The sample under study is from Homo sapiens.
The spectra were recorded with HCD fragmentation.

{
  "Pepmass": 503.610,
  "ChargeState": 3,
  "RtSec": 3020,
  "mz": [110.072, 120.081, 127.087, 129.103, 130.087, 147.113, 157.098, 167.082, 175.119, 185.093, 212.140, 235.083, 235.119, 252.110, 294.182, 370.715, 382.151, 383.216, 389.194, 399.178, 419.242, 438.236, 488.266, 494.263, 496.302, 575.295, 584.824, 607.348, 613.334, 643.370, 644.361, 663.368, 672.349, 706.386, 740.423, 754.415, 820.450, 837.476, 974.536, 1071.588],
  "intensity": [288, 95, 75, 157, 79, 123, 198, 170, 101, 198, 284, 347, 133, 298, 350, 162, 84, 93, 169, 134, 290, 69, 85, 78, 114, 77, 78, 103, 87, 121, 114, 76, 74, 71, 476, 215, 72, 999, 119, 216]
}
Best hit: PSVGPPHPPFLHAR
Reliability: high, 99%
Modified residues: none | Elemental formula: C71H105N21O16 | Explained intensity: 63% | From protein: Coiled-coil domain-containing protein 120 (CCDC120, Q96HB5) | Position in protein: 580-593 | Measured neutral mass: 1507.808 Da
Peak identities: 110.072: H immonium | 120.081: F immonium | 157.098: a2 | 167.082: b2-18 | 175.119: y1 | 185.093: b2 | 235.119: internal-PH | 370.715: y6^2+ | 383.216: y3 | 389.194: internal-GPPH | 419.242: y7^2+ | 438.236: b5 | 496.302: y4 | 584.824: y10^2+ | 613.334: y11^2+ | 643.370: y5 | 663.368: internal-PPFLHA | 672.349: b7 | 706.386: y13^2+ | 740.423: y6 | 820.450: y7-17 | 837.476: y7 | 974.536: y8 | 1071.588: y9